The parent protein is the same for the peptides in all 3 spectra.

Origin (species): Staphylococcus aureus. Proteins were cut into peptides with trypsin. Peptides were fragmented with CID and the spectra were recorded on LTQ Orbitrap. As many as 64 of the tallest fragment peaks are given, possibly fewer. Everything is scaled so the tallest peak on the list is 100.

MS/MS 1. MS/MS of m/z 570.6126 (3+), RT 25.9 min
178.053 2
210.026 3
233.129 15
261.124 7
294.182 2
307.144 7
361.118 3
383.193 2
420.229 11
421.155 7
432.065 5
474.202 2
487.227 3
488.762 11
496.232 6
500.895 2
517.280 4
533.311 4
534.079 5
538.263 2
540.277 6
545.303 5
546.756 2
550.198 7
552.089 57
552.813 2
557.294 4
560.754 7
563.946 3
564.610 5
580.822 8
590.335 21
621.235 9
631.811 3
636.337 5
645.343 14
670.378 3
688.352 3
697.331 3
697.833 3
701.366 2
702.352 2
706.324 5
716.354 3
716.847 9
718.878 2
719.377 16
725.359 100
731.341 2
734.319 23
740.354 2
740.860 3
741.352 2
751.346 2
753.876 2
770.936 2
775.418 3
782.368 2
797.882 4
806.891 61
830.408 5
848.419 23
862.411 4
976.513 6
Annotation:
mz,ion
307.144,y2 +C(cam)K
420.229,y3 +L
533.311,y4 +L
590.335,y5 +G
719.377,y6 +E
848.419,y7 +E
976.513,y8 +K
488.762,y8(2+)
545.303,y9(2+) +L
580.822,y10(2+) +A
645.343,y11(2+) +E
725.359,y12(2+) +C(cam)
806.891,y13(2+) +Y
538.263,y13(3+)
261.124,b2 +PY
421.155,b3 +C(cam)
550.198,b4 +E
621.235,b5 +A
734.319,b6 +L
862.411,b7 +K
496.232,b8(2+) +E
560.754,b9(2+) +E
702.352,b12(2+) +GLL
782.368,b13(2+) +C(cam)
701.366,y6-H2O
830.408,y7-H2O
636.337,y11-H2O(2+)
716.354,y12-H2O(2+)
716.847,y12-NH3(2+)
797.882,y13-H2O(2+)
487.227,b8-H2O(2+)
233.129,a2
706.324,a6
564.610,p-H2O(3+)
361.118,internal C(cam)EA
474.202,internal C(cam)EAL
Suggested sequence: PYC(cam)EALKEEGLLC(cam)K (0.99)

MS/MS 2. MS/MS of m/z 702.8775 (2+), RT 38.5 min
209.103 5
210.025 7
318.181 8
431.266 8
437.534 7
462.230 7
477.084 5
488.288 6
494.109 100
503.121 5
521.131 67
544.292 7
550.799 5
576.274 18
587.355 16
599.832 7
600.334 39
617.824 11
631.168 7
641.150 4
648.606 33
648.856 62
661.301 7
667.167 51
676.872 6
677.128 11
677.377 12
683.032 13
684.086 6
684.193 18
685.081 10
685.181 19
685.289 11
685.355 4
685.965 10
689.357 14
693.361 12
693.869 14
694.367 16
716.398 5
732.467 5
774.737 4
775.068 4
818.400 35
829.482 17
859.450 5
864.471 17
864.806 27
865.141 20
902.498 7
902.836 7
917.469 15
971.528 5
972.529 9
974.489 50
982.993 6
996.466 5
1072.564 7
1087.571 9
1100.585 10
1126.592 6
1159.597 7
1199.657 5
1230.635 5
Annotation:
mz,ion
462.230,y4
576.274,y5 +N
689.357,y6 +L
818.400,y7 +E
917.469,y8 +V
974.489,y9 +G
1087.571,y10 +I
544.292,y10(2+)
617.824,y11(2+) +F
318.181,b3 +GLF
431.266,b4 +I
488.288,b5 +G
587.355,b6 +V
716.398,b7 +E
829.482,b8 +L
1072.564,b10 +NE
1159.597,b11 +S
1230.635,b12 +A
693.869,p-H2O(2+)
694.367,p-NH3(2+)
Suggested sequence: GLFIGVELNESAR (0.99)

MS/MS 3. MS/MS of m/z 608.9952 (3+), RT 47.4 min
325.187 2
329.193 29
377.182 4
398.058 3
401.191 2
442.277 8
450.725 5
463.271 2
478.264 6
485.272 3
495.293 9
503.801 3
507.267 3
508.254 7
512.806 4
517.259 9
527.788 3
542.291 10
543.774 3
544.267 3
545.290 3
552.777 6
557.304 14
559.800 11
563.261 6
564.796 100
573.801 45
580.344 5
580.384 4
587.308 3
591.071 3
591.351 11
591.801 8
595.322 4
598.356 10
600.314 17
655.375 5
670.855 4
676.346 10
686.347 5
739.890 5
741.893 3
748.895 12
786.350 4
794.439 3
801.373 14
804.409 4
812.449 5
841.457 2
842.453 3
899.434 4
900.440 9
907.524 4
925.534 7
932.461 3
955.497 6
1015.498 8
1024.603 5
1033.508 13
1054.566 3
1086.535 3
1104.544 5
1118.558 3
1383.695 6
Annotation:
mz,ion
329.193,y3 +PGR
442.277,y4 +L
557.304,y5 +D
686.347,y6 +E
801.373,y7 +D
401.191,y7(2+)
900.440,y8 +V
450.725,y8(2+)
507.267,y9(2+) +I
670.855,y12(2+) +LDV
741.893,y14(2+) +AA
485.272,b6
598.356,b7 +L
812.449,b9 +DV
925.534,b10 +I
1024.603,b11 +V
1383.695,b14 +DED
325.187,b4-H2O
580.344,b7-H2O
794.439,b9-H2O
907.524,b10-H2O
Suggested sequence: AASIAALDVIVDEDLPGR (0.99)

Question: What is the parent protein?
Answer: Ornithine aminotransferase 2 (rocD2, P60297).

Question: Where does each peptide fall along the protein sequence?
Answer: AASIAALDVIVDEDLPGR (294-311), GLFIGVELNESAR (338-350), PYCEALKEEGLLCK (351-364).

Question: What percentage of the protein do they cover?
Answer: covered=45; length=396 residues; coverage=11%